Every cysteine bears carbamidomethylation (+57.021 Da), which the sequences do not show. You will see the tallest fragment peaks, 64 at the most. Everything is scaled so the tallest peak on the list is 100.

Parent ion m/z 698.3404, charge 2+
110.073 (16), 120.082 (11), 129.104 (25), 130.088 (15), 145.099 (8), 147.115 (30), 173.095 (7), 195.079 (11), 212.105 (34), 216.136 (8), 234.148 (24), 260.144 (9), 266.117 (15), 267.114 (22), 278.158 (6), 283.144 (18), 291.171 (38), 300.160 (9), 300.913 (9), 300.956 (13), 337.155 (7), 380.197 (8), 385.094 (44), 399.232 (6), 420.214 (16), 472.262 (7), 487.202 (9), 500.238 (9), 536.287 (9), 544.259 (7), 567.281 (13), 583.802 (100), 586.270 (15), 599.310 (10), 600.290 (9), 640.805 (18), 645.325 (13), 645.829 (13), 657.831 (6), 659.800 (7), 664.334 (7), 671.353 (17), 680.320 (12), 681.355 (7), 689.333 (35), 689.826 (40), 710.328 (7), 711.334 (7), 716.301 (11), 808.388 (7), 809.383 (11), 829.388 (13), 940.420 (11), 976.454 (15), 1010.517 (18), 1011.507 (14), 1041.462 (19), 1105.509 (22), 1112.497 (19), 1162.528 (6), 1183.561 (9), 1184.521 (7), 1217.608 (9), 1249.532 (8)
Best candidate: NDSRNELFEGSK (0.99)
Modified residues: none | Theoretical neutral mass: 1394.6426 Da | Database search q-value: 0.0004 | Order taken from the database: N1-D2, S3-E6
Peak annotations:
110.073 16 n/a
120.082 11 F immonium
129.104 25 y1-H2O
130.088 15 y1-NH3
145.099 8 n/a
147.115 30 y1
173.095 7 n/a
195.079 11 n/a
212.105 34 n/a
216.136 8 y2-H2O
234.148 24 y2
260.144 9 n/a
266.117 15 n/a
267.114 22 n/a
278.158 6 n/a
283.144 18 n/a
291.171 38 y3
300.160 9 n/a
300.913 9 n/a
300.956 13 n/a
337.155 7 n/a
380.197 8 n/a
385.094 44 n/a
399.232 6 n/a
420.214 16 y4
472.262 7 n/a
487.202 9 n/a
500.238 9 n/a
536.287 9 n/a
544.259 7 b9-H2O²⁺
567.281 13 y5
583.802 100 y10²⁺
586.270 15 n/a
599.310 10 n/a
600.290 9 n/a
640.805 18 n/a
645.325 13 n/a
645.829 13 n/a
657.831 6 n/a
659.800 7 n/a
664.334 7 n/a
671.353 17 n/a
680.320 12 n/a
681.355 7 n/a
689.333 35 parent-H2O²⁺
689.826 40 parent-NH3²⁺
710.328 7 n/a
711.334 7 n/a
716.301 11 b6
808.388 7 n/a
809.383 11 n/a
829.388 13 b7
940.420 11 n/a
976.454 15 b8
1010.517 18 n/a
1011.507 14 n/a
1041.462 19 n/a
1105.509 22 b9
1112.497 19 n/a
1162.528 6 b10
1183.561 9 n/a
1184.521 7 n/a
1217.608 9 n/a
1249.532 8 n/a

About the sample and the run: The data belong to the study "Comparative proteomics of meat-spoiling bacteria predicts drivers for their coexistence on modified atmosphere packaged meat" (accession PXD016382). Recorded for this sample: material: bacterial cells; medium: meat simulation medium; time: exponential growth phase. Digested with trypsin. Mass spectrometer Q Exactive HF-X, fragmentation HCD.